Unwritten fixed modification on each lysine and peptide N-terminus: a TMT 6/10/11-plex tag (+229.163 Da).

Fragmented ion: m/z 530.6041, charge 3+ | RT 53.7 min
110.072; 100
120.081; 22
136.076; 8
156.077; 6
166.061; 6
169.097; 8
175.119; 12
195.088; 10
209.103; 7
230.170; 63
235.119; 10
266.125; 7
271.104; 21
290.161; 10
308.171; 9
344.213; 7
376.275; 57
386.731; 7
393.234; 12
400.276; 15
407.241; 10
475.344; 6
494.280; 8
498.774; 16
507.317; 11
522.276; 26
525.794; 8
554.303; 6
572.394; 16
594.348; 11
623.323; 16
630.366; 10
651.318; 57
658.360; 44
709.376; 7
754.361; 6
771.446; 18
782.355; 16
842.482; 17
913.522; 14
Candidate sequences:
  YEEMVDSMK [very high, 99%]
Mods: only the fixed ones
Formula: C63[13C]8H114N12[15N]2O22S2
Monoisotopic mass: 1588.7883 Da
Share of listed intensity explained: 42%
Protein: 14-3-3 domain-containing protein (KIW84_057614, A0A9D4X6D3)
Location: 23-31
Taxon: Pisum sativum
Order not shown by the fragments: none
Labelled peaks:
110.072; 100 (?)
120.081; 22 (?)
136.076; 8 (immonium Y)
156.077; 6 (?)
166.061; 6 (?)
169.097; 8 (?)
175.119; 12 (?)
195.088; 10 (?)
209.103; 7 (?)
230.170; 63 (cleaved tag)
235.119; 10 (?)
266.125; 7 (?)
271.104; 21 (?)
290.161; 10 (?)
308.171; 9 (?)
344.213; 7 (?)
376.275; 57 (y1)
386.731; 7 (?)
393.234; 12 (b1)
400.276; 15 (?)
407.241; 10 (?)
475.344; 6 (?)
494.280; 8 (a2)
498.774; 16 (?)
507.317; 11 (y2)
522.276; 26 (b2)
525.794; 8 (?)
554.303; 6 (?)
572.394; 16 (?)
594.348; 11 (y3)
623.323; 16 (a3)
630.366; 10 (?)
651.318; 57 (b3)
658.360; 44 (?)
709.376; 7 (y4)
754.361; 6 (a4)
771.446; 18 (?)
782.355; 16 (b4)
842.482; 17 (?)
913.522; 14 (?)

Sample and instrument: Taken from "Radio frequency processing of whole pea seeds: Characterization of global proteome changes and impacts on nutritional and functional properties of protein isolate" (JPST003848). Biological source: Lathyrus oleraceus subsp. oleraceus. Protein isolate from pea seeds, TMT labelling, fractionation into 8 fractions per plex, LC-MS/MS on Q Exactive. Sample details: material: seed protein isolate. Digested with trypsin. The fragmentation method was HCD, and the measurements were made on Q Exactive.